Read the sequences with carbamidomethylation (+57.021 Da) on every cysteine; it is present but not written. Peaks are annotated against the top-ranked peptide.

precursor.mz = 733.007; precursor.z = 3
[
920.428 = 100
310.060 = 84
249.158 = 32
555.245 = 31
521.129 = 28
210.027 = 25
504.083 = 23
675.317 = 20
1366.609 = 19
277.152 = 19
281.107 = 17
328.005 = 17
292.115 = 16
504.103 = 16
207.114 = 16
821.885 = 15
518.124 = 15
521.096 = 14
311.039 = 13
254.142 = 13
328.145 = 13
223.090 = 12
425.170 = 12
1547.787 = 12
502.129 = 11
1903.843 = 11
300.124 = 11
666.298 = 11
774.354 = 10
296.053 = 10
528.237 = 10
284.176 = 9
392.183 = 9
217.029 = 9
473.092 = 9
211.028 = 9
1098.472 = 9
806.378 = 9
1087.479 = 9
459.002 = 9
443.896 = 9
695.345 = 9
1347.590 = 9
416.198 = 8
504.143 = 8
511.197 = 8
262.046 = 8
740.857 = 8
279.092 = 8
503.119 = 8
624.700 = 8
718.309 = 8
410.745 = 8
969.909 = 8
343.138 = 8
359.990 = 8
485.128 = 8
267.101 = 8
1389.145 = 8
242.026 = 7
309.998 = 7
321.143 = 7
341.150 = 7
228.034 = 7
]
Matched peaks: y2 +HK 284.176 | y7 920.428 | y11 1366.609 | y13^2+ +YL 821.885 | b2 +IY 277.152 | b3 +D 392.183 | b4 +Y 555.245 | b5 +Y 718.309 | y15-17 1903.843 | a2 249.158
Top candidate: IYDYYLQNGFPNYDFHK
How sure: 90%
Monoisotopic mass: 2195.9953 Da
Bonds covered: 7 of 16
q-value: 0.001
Taxon: Saccharomyces cerevisiae
Precursor neutral mass: 2195.999 Da

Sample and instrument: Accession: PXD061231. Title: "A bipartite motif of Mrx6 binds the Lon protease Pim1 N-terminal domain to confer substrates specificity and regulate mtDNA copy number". The sample under study is from Saccharomyces cerevisiae. Protein cleavage by trypsin. Note that the instrument was impact II. Charge deconvolution was applied to those fragments whose charge was readable.